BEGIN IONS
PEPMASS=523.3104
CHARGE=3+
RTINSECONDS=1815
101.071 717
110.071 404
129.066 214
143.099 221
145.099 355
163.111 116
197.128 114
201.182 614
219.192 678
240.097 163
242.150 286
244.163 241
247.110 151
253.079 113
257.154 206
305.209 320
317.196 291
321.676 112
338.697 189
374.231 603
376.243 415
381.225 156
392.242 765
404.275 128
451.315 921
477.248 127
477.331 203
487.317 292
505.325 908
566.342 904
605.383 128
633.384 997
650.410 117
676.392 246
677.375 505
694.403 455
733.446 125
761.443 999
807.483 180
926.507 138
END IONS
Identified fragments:
- y1 +K[+304.2054], 451.32
- y2 +D, 566.34
- y3 +Q, 694.40
- y4 +L, 807.48
- b1 +[+304.2054]-S, 392.24
- b2 +L, 505.33
- b3 +Q, 633.38
- b4 +Q, 761.44
- y3-H2O, 676.39
- y3-NH3, 677.38
- y3-H2O²⁺, 338.70
- b2-H2O, 487.32
- a2, 477.33
- a3, 605.38
- a4, 733.45
- int(LQ), 242.15
- imm Q, 101.07
- cleaved tag, 305.21
Rank 1: [+304.2054]-SLQQLQDK[+304.2054] [confident, 99%]
Mods: an iTRAQ 8-plex tag on the N-terminus and an iTRAQ 8-plex tag on K8
Chemical formula: C54[13C]14H118N18[15N]2O21
Calculated monoisotopic mass: 1566.9191 Da
Mass error: -6.2 ppm
From protein: Putative hemocytin (C7M84_019118, A0A3R7P7D5)
Organism: Penaeus vannamei
Stretches of unproven order: none

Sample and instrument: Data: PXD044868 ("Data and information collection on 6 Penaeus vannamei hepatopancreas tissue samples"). The sample is from Penaeus vannamei. Sample details: material: hepatopancreas; treatment: white spot syndrome virus infection; time: 12 h post infection. Digestion was done with trypsin. What were the spectra measured on? Q Exactive HF.